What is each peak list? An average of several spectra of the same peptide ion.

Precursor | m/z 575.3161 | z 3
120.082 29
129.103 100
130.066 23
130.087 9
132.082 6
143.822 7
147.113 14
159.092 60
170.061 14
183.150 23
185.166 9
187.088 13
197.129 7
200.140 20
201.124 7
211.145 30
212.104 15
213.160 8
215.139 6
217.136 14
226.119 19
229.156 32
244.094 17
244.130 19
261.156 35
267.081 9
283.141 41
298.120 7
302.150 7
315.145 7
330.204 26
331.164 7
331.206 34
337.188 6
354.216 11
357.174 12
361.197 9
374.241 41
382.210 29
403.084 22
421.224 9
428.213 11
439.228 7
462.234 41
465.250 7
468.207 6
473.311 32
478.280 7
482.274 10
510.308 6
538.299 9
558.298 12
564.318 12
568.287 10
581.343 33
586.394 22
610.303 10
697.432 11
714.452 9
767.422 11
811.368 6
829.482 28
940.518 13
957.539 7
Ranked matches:
- RLQPDEGVDIQVLNK, 0.85
Mods: none
Calculated monoisotopic mass: 1722.9264 Da
Bonds covered: 6 of 14
Assigned peaks: 129.103 is y1-H2O+; 130.087 is y1-NH3+; 147.113 is y1+; 244.130 is y2-NH3+; 261.156 is y2+; 374.241 is y3+; 439.228 is b8-H2O++; 473.311 is y4+; 478.280 is b4-NH3+; 697.432 is y6-NH3+; 714.452 is y6+; 829.482 is y7+

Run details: Organism: Escherichia coli. Fragmentation method: HCD.